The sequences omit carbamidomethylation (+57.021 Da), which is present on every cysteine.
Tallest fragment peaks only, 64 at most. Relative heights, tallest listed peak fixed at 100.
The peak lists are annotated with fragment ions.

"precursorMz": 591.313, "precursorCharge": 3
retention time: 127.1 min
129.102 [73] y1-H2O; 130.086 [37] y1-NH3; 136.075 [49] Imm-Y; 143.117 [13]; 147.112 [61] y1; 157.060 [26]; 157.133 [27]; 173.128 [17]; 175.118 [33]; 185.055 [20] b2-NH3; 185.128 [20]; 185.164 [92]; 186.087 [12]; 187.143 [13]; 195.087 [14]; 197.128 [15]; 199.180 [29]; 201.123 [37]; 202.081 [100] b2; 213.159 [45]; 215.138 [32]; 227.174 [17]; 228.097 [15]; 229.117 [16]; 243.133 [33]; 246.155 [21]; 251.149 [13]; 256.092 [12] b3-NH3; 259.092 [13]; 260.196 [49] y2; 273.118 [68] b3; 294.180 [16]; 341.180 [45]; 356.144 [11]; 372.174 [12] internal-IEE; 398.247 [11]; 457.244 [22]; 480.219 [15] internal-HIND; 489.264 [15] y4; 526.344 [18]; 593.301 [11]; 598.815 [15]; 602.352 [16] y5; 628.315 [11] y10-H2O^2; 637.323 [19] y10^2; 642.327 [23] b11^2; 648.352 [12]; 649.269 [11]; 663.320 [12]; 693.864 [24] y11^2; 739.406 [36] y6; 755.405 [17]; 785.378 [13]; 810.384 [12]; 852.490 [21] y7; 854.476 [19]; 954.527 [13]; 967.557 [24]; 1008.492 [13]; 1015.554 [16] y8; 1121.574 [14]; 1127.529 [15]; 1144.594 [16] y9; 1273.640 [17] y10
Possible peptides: {"SNAIIEEYLHINDLK": 0.99}
Calculated monoisotopic mass: 1770.9152 Da
Share of listed intensity explained: 45%
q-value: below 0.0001
Protein: Eukaryotic translation initiation factor 4 gamma, 1a (EIF4G1, A0A671UT41)
Species: Sparus aurata
Observed mass: 1770.917 Da
Order taken from the database: S1-N2, N12-D13

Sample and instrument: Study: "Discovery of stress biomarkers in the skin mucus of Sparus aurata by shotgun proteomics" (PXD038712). The biological material was derived from Sparus aurata. The sample: material: skin mucus; treatment: hypoxia. Protease for the digest: trypsin. Measured on Q Exactive.